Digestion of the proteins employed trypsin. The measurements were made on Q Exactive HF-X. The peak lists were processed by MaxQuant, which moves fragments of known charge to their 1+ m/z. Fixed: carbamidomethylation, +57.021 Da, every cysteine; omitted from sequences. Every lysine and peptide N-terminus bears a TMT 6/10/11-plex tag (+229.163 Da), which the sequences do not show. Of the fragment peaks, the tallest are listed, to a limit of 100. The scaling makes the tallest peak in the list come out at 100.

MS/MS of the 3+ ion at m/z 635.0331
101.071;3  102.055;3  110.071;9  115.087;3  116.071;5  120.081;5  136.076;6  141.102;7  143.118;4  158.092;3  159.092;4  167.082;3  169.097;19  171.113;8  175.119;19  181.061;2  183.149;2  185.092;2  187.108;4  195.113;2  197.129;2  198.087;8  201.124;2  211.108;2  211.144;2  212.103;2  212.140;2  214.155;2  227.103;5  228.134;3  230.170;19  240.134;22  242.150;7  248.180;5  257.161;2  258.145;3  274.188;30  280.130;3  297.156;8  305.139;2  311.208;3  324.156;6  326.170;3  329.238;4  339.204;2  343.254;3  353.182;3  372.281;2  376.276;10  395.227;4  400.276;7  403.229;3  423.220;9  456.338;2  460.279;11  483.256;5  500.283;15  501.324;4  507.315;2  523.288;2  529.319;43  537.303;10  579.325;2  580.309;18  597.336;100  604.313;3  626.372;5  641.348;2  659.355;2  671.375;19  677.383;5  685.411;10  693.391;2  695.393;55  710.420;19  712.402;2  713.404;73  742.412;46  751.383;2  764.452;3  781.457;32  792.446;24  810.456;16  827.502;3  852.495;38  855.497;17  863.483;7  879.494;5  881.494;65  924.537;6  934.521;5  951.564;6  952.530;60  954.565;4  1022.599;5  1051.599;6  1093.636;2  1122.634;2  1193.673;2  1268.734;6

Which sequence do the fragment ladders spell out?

Precursor m/z = 635.0331, charge = 3+, neutral mass = 1902.077 Da.

The y series is read from the C-terminus and starts from water plus a proton (19.018):
y1 175.119: +156.101 = R
y2 274.188: +99.069 = V
y3 403.229: +129.041 = E
y4 500.283: +97.054 = P
y5 597.336: +97.053 = P
y6 710.420: +113.084 = L/I
y7 781.457: +71.037 = A
y8 852.495: +71.038 = A
y9 951.564: +99.069 = V
y10 1022.599: +71.035 = A
y11 1093.636: +71.037 = A
MH+ exceeds the last y ion by 809.45, corresponding to a gap that this step does not resolve

b ladder (N-terminus first), start = proton (1.007):
b2 400.276: +399.269 = tentatively A + V, or G + L/I, after taking off the terminal +229.16, order unknown
b3 529.319: +129.043 = E
b4 626.372: +97.053 = P
b5 713.404: +87.032 = S
b6 810.456: +97.052 = P
b7 881.494: +71.038 = A
b8 952.530: +71.036 = A
b9 1051.599: +99.069 = V
b10 1122.634: +71.035 = A
b11 1193.673: +71.039 = A

Result: [399.269]EPSPAAVAALPPEVR, incomplete where a mass is shown. Read L as L or I.

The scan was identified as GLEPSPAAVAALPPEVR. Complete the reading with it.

- [TMT6plex]-GL: calculated 399.268, observed 399.269
Its calculated mass is 1902.078 Da, and the precursor gives 1902.077.

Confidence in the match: confident, 99%
Fragment matches: 597.336: y5+; 713.404: b5+; 881.494: b7+; 952.530: b8+; 695.393: b5-H2O+; 529.319: b3+; 852.495: y8+; 781.457: y7+; 274.188: y2+; 792.446: b6-H2O+; 240.134: int(PAA); 175.119: y1+; 710.420: y6+; 230.170: cleaved tag; 169.097: int(PA); 580.309: y5-NH3+; 810.456: b6+; 500.283: y4+; 685.411: a5+; 171.113: int(AV); 863.483: b7-H2O+; 242.150: int(AAV); 141.102: int(PA-CO); 400.276: b2+; 951.564: y9+; 324.156: int(PPE); 924.537: a8+; 1051.599: b9+; 483.256: y4-NH3+; 626.372: b4+; 934.521: b8-H2O+; 227.103: int(EP); 1022.599: y10+; 143.118: int(AV-CO); 501.324: a3+; 326.170: int(PEV); 353.182: int(PSPA); 158.092: y1-NH3+; 102.055: imm. E; 167.082: int(PS-H2O); 403.229: y3+; 523.288: int(PSPAAV); 339.204: int(PAAV); 195.113: int(PP); 693.391: y6-NH3+; 1193.673: b11+; 257.161: y2-NH3+; 1122.634: b10+; 372.281: a2+; 1093.636: y11+; 211.144: int(LP); 579.325: y5-H2O+; 185.092: int(PS); 183.149: int(LP-CO)